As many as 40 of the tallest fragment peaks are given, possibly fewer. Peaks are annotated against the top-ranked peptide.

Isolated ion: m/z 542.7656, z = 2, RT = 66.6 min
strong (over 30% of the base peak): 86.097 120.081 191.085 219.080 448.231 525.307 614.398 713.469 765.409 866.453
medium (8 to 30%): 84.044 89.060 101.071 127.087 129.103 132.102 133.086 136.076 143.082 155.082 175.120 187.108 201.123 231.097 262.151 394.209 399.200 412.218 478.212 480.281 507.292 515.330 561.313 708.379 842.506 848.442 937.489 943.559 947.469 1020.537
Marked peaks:
175.120 y1
262.151 y2
448.231 y3
561.313 y4
708.379 y5
765.409 y6
866.453 y7
937.489 y8
219.080 b2
848.442 y7-H2O
155.082 b2-CH4SO
191.085 a2
86.097 immonium L/I
120.081 immonium F
Shortlist:
1. M(+15.99)ATGFIWSR - firm
Modified residues: oxidation on M1
Calculated monoisotopic mass: 1083.5172 Da
Intensity explained: 57%
Backbone bonds with an ion: 8 of 8
Source protein: Mitochondrial pyruvate carrier 2 (MPC2, O95563)
Residues: 76-84

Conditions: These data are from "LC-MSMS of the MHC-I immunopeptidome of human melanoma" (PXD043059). The sample material stems from Homo sapiens. No protease was added before measurement. MS used: orbitrap.